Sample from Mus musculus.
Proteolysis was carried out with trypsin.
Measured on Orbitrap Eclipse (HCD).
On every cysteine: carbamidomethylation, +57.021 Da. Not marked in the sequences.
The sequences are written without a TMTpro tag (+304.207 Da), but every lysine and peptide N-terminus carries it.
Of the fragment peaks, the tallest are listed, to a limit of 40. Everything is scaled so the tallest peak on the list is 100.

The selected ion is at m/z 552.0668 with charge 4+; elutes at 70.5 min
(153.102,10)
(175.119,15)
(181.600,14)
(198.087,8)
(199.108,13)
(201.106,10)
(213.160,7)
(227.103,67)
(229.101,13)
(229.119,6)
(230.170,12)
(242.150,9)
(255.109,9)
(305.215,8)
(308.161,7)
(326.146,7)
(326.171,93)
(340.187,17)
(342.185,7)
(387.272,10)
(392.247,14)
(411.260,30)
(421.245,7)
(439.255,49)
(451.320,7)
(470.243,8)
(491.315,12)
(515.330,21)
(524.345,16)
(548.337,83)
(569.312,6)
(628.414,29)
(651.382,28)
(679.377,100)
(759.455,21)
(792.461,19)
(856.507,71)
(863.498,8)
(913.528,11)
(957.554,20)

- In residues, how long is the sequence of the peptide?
  Residue count: 19.

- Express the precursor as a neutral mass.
  Result 2204.238 Da; calc: (m/z − 1.00728) × 4.

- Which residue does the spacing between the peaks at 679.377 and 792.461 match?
  The match is leucine or isoleucine (L/I): gap 113.084, residue mass 113.084.

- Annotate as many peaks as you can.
  - 175.119: y1
- 199.108: internal-TP
- 201.106: internal-PM-CO
- 213.160: internal-VI
- 229.101: internal-PM
- 242.150: internal-LQ
- 305.215: whole tag
- 342.185: internal-PML
- 387.272: y3
- 392.247: b1
- 470.243: internal-PMLQ
- 491.315: b2
- 515.330: y4
- 548.337: b3
- 569.312: internal-PMLQV
- 628.414: y5
- 651.382: a4
- 679.377: b4
- 759.455: y6
- 792.461: b5
- 856.507: y7
- 863.498: b6
- 957.554: y8

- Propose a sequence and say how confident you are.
  SVGMIAGGTGITPMLQVIR
Reliability: 99%

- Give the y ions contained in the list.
  y1, y3, y4, y5, y6, y7 and y8.